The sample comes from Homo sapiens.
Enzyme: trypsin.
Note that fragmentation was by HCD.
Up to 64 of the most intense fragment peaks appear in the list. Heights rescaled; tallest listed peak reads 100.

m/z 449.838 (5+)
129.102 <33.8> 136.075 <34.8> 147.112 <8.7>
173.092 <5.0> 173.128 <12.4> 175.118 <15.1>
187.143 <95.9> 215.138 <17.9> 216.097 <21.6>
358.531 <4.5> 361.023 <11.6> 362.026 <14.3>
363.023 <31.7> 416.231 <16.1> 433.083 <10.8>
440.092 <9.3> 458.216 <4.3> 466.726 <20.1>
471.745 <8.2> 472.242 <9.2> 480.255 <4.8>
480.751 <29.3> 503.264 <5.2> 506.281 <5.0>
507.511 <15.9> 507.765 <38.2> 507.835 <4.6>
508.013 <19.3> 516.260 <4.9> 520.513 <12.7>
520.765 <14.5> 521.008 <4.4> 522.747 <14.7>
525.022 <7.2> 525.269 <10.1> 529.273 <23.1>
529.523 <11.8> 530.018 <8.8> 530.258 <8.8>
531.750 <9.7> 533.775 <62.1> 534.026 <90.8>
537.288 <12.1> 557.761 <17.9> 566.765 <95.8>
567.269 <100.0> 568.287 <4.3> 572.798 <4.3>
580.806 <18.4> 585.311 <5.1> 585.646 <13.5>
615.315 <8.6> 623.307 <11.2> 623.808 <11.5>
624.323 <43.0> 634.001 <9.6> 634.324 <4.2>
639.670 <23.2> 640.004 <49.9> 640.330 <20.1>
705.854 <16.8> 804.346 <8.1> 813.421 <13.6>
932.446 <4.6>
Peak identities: 136.075 is immonium Y, 173.128 is a2, 175.118 is y1, 358.531 is y8^3, 416.231 is y6^2, 471.745 is y7-18^2, 472.242 is b12^3, 480.751 is y7^2, 537.288 is y8^2, 580.806 is y9^2, 585.311 is y14^3, 615.315 is y10-18^2, 624.323 is y10^2, 639.670 is y15^3, 640.004 is y15^3 13C, 705.854 is y11^2, 813.421 is y13^2
Ranked matches: {"LSQYKSKYSSLEQSERRR": "99%"}
Monoisotopic mass: 2244.1611 Da; Share of listed intensity explained: 25%; Cleavages seen: 10 of 17; Observed mass: 2244.154 Da; Order taken from the database: L1-Q3, S6-K7, Q13-R17